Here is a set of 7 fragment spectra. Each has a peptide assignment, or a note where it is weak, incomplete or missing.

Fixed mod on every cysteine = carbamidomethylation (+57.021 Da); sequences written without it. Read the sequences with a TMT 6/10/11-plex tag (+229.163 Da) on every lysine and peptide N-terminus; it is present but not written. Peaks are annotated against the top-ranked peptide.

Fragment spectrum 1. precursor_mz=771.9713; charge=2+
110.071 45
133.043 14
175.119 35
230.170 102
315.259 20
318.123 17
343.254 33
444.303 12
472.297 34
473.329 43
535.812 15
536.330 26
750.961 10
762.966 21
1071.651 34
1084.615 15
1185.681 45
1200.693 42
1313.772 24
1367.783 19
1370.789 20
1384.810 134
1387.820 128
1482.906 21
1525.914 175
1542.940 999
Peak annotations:
473.329 y2
1071.651 y8
536.330 y8(2+)
1200.693 y9
343.254 b1
472.297 b2
535.812 b8(2+)
315.259 a1
444.303 a2
762.966 p-18(2+)
1542.940 p
230.170 intact tag
What it could be:
1. LEGSGLQRPK | 0.90
Monoisotopic mass: 1541.9295 Da | Share of listed intensity explained: 66% | Backbone bonds with an ion: 3 of 9

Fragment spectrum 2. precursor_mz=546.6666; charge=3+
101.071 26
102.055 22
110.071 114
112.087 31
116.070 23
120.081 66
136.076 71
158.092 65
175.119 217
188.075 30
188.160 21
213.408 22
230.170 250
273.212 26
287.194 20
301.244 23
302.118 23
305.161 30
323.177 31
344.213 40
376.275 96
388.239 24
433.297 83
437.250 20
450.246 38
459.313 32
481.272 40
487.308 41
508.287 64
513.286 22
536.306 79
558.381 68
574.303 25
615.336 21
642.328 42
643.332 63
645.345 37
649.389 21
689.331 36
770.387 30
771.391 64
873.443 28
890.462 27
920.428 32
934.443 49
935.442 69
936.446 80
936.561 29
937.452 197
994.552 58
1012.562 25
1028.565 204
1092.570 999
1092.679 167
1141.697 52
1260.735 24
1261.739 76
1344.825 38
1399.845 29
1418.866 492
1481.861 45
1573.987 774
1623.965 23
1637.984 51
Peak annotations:
376.275 y1
433.297 y2
287.194 b1
388.239 b2
487.308 b3
1141.697 b7-64
459.313 a3
1637.984 p
230.170 intact tag
What it could be:
1. GTVVM[+15.9949]KDGK | 0.90
Monoisotopic mass: 1636.9791 Da | Share of listed intensity explained: 11% | Backbone bonds with an ion: 5 of 8

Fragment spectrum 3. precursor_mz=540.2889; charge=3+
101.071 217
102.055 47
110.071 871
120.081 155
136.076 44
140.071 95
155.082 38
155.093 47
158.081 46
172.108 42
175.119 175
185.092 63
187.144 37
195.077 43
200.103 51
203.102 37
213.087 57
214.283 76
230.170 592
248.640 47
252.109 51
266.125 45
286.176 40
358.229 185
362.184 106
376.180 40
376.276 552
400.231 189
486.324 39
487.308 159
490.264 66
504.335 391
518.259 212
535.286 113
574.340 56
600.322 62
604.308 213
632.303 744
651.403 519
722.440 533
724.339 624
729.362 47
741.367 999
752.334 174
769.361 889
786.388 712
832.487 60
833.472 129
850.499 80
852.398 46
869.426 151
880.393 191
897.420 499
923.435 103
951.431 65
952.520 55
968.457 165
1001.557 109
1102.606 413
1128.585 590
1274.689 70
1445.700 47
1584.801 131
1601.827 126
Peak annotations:
376.276 y1
504.335 y2
651.403 y3
722.440 y4
850.499 y5
358.229 b1
518.259 b2
632.303 b3
769.361 b4
897.420 b5
968.457 b6
486.324 y2-18
487.308 y2-17
833.472 y5-17
752.334 b4-17
376.180 b4-18(2+)
880.393 b5-17
951.431 b6-17
490.264 a2
604.308 a3
741.367 a4
869.426 a5
172.108 int(QA-28)
200.103 int(QA)
252.109 int(NH)
266.125 int(HQ)
101.071 imm. Q
110.071 imm. H
120.081 imm. F
230.170 intact tag
What it could be:
1. QCNHQAFQK | 0.99
Monoisotopic mass: 1617.8451 Da | Share of listed intensity explained: 66% | Backbone bonds with an ion: 8 of 8

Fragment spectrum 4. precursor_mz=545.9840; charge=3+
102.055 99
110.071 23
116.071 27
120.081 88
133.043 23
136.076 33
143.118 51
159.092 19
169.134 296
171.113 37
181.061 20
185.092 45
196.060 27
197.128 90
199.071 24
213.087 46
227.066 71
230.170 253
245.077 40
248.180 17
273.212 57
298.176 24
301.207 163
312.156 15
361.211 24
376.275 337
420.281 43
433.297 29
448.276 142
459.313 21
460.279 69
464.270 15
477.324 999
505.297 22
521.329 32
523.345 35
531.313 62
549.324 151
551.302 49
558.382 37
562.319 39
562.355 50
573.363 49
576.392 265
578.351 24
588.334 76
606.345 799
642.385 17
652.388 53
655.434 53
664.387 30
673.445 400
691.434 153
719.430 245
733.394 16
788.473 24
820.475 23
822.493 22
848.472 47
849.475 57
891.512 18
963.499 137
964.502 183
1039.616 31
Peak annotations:
376.275 y1
477.324 y2
576.392 y3
673.445 y4
788.473 y5
301.207 b1
448.276 b2
549.324 b3
606.345 b4
719.430 b5
848.472 b6
963.499 b7
459.313 y2-18
558.382 y3-18
655.434 y4-18
531.313 b3-18
588.334 b4-18
273.212 a1
420.281 a2
521.329 a3
578.351 a4
691.434 a5
820.475 a6
143.118 int(GI-28)
169.134 int(PV-28)
171.113 int(GI)
185.092 int(DP-28)
197.128 int(PV)
213.087 int(DP)
227.066 int(ED-18)
245.077 int(ED)
298.176 int(PVT)
312.156 int(DPV)
102.055 imm. E
120.081 imm. F
230.170 intact tag
What it could be:
1. AFTGIEDPVTK | 0.99
Monoisotopic mass: 1634.9285 Da | Share of listed intensity explained: 84% | Backbone bonds with an ion: 10 of 10

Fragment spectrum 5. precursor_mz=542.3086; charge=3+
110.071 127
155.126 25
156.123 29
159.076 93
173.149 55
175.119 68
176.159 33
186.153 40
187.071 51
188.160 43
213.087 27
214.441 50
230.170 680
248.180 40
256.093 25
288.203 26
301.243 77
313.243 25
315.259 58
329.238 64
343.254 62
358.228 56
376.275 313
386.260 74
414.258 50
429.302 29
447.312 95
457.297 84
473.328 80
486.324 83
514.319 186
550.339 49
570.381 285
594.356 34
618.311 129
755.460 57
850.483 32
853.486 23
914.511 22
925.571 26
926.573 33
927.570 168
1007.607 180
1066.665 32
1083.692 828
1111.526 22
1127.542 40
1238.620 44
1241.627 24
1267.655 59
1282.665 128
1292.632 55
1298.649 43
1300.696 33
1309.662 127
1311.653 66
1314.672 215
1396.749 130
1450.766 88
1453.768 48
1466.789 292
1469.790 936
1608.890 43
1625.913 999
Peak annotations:
376.275 y1
1007.607 y4
1282.665 y6
343.254 b1
618.311 b3
315.259 a1
230.170 intact tag
What it could be:
1. LCDNCKK | 0.80
2. another sequence or form | 0.20

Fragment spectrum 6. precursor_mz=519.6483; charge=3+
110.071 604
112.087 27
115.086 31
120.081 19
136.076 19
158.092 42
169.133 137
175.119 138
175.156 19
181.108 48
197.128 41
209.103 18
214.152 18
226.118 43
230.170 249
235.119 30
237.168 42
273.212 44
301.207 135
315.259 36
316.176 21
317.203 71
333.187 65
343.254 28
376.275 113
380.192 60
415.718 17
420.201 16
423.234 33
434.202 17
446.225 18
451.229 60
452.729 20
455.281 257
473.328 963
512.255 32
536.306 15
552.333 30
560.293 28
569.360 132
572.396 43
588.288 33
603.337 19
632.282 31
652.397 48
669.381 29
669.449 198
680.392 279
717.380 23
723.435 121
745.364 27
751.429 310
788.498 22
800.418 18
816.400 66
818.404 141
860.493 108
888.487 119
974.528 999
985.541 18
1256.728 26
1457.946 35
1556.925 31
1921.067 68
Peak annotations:
376.275 y1
473.328 y2
237.168 y2(2+)
572.396 y3
669.449 y4
1256.728 y10
301.207 b1
455.281 b3
552.333 b4
680.392 b5
751.429 b6
888.487 b7
985.541 b8
273.212 a1
652.397 a5
723.435 a6
860.493 a7
1556.925 p
169.133 int(PV-28)
181.108 int(AH-28)
197.128 int(PV)
209.103 int(AH)
226.118 int(PQ)
235.119 int(HP)
380.192 int(PGPQ)
451.229 int(PGPQA)
588.288 int(PGPQAH)
110.071 imm. H
230.170 intact tag
What it could be:
1. APGPQAHPVPK | 0.99
Monoisotopic mass: 1555.9240 Da | Share of listed intensity explained: 64% | Backbone bonds with an ion: 9 of 10

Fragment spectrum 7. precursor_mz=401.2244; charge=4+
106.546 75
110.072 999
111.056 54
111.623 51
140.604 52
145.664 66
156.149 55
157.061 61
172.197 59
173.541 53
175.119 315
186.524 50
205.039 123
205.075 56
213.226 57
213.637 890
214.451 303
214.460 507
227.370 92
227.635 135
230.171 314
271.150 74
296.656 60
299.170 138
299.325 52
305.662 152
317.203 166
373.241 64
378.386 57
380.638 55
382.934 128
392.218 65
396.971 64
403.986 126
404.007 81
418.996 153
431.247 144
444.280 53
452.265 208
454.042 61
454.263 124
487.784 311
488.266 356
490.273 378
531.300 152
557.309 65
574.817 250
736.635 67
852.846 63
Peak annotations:
175.119 y1
452.265 y5(2+)
487.784 y6(2+)
531.300 y7(2+)
574.817 y8(2+)
317.203 b1
454.263 b2
227.635 b2(2+)
271.150 b3(2+)
305.662 b4-18(2+)
396.971 p-17(4+)
110.072 imm. H
230.171 intact tag
What it could be:
1. SHSSAQENKR | 0.99
Monoisotopic mass: 1600.8687 Da | Share of listed intensity explained: 41% | Backbone bonds with an ion: 6 of 9

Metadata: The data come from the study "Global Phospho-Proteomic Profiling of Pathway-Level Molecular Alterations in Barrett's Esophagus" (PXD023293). The sample was taken from Homo sapiens. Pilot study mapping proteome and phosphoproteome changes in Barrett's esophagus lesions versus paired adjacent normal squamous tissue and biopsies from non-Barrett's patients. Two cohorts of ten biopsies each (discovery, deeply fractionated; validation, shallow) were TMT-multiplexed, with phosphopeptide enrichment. Cleaved with trypsin. Acquisition was done on Q Exactive HF-X. Where isotope peaks gave a fragment's charge, it was converted to its singly charged m/z.